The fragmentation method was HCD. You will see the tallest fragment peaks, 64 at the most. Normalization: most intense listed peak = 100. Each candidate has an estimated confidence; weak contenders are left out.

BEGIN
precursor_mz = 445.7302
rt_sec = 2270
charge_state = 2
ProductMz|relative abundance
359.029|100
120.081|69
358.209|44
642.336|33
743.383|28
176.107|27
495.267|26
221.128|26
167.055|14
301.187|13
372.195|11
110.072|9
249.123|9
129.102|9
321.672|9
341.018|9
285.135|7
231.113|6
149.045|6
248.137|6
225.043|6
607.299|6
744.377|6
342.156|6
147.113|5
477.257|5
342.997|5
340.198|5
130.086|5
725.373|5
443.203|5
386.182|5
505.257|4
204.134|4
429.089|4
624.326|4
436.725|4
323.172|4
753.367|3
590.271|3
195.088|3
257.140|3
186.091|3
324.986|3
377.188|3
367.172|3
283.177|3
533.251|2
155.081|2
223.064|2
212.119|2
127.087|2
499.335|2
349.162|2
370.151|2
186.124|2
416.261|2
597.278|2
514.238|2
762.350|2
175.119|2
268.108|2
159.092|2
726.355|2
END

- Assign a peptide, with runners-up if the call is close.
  {"FTFHGPGK": "confident"}

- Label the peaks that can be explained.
  - imm. H, 110.07
- imm. F, 120.08
- internal-GP-CO, 127.09
- y1-H2O, 129.10
- y1-NH3, 130.09
- y1, 147.11
- internal-GP, 155.08
- y2-H2O, 186.12
- internal-HG, 195.09
- y2, 204.13
- a2, 221.13
- b2-H2O, 231.11
- y5 2+, 248.14
- b2, 249.12
- internal-FH-CO, 257.14
- y3-H2O, 283.18
- internal-FH, 285.14
- y3, 301.19
- y6 2+, 321.67
- y4-H2O, 340.20
- internal-FHG, 342.16
- internal-HGPG, 349.16
- y4, 358.21
- y7 2+, 372.20
- internal-TFH, 386.18
- prec-H2O 2+, 436.73
- internal-TFHG, 443.20
- y5, 495.27
- a4, 505.26
- b4, 533.25
- b5, 590.27
- y6, 642.34
- y7-H2O, 725.37
- y7-NH3, 726.36
- y7, 743.38

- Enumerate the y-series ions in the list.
  y1, y2, y3, y4, y5, y6 and y7.

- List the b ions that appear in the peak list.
  b2, b4 and b5.

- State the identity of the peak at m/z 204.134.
  At m/z 204.134 the ion is y2, which denotes the last 2 residues (GK), charge 1+.